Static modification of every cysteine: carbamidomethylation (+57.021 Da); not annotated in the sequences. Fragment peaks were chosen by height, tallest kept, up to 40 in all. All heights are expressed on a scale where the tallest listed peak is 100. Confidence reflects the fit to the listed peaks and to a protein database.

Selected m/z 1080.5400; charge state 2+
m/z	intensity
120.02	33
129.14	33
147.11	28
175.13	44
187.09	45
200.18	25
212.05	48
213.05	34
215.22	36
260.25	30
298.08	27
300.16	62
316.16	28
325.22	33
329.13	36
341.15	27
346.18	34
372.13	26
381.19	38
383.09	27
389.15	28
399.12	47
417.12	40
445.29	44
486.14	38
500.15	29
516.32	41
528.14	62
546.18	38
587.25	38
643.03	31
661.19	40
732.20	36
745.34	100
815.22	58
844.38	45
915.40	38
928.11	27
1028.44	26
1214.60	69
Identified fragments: 129.14 [y1-H2O], 147.11 [y1], 187.09 [b2], 260.25 [y2], 298.08 [b3-H2O], 316.16 [b3], 389.15 [a4], 399.12 [b4-H2O], 417.12 [b4], 445.29 [y4], 516.32 [y5], 528.14 [b5-H2O], 546.18 [b5], 587.25 [y6], 661.19 [b6], 732.20 [b7], 745.34 [y8], 815.22 [b8-H2O], 844.38 [y9], 915.40 [y10], 1028.44 [y11], 1214.60 [y13]
Best hit: (ac)-SGETEDATIADLAVGTAAGQIK
Confidence: 90%
Calculated monoisotopic mass: 2159.0594 Da; Precursor error: +2.8 ppm; Matched intensity: 60%; Residues the ladder does not order: S1-G2, T8-I9, A10-D11, G15-T16, G19-Q20

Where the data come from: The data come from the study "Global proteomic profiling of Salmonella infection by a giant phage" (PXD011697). The analysed material came from Salmonella phage SPN3US. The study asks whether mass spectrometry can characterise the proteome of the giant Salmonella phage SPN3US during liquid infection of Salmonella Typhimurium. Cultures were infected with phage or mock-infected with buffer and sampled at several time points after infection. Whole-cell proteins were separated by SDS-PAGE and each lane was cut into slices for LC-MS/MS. Protease used: trypsin. Acquired on Orbitrap Fusion Lumos. Fragment m/z values are accurate only to about 0.5.